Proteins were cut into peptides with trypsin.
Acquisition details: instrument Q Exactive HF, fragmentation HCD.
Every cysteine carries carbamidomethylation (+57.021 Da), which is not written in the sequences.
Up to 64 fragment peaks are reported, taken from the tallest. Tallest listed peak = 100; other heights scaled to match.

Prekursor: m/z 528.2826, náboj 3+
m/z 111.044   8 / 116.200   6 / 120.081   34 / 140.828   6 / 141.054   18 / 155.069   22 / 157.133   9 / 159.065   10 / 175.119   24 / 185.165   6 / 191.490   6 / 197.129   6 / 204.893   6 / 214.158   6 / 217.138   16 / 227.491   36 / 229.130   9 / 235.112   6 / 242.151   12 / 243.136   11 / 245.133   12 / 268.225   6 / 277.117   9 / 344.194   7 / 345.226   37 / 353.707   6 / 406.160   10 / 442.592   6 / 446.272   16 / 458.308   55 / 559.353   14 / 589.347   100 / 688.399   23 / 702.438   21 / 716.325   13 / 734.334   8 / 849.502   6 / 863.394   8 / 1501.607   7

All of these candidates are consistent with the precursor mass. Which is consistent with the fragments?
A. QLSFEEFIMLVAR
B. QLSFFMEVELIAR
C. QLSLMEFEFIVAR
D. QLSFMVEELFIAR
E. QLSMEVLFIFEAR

A

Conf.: 0.99
What each peak is: y1 175.119, y3 345.226, y4 458.308, y5 589.347, y6 702.438, y7 849.502, b2 242.151, b6 734.334, y2-NH3 229.130, b6-H2O 716.325, b7-H2O 863.394, a2 214.158, internal IM-CO 217.138, internal IM 245.133, internal FE 277.117, internal FEE 406.160, imm F 120.081